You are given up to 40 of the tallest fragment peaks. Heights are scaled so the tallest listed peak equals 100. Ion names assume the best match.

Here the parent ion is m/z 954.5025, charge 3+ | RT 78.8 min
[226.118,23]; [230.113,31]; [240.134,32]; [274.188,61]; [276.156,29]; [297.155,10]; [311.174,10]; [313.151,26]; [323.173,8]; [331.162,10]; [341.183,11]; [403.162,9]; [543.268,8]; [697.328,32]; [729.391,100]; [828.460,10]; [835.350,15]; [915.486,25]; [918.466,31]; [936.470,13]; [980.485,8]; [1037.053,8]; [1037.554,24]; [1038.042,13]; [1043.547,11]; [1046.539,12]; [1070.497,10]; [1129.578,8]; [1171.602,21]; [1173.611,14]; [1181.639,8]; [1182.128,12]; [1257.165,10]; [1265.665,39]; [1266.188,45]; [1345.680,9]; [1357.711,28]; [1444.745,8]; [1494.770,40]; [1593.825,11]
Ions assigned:
729.391: y6
828.460: y7
915.486: y8
1043.547: y9
1171.602: y10
1357.711: y12
1494.770: y13
1593.825: y14
1181.639: y21(2+)
1265.665: y23(2+)
230.113: b3
331.162: b4
1037.053: y18-H2O(2+)
1037.554: y18-NH3(2+)
1257.165: y23-NH3(2+)
313.151: b4-H2O
240.134: int(PAA)
341.183: int(TPAA)
Peptide candidates: {"TAGTPAATVQQLQVHSVQQSVPVTQER as its M+1 isotope": 0.85}
Molecular formula: C121H202N38O42
From protein: MHC class II regulatory factor RFX1 (Rfx1, P48377)
Order taken from the database: T1-G3, P5-A6, A7-Q13, S16-V17, P22-R27

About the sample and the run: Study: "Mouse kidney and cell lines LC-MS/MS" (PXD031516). The origin of the sample is Mus musculus. Recorded for this sample: genotype: wild type. Proteins were cut into peptides with trypsin. Fragmentation used: HCD.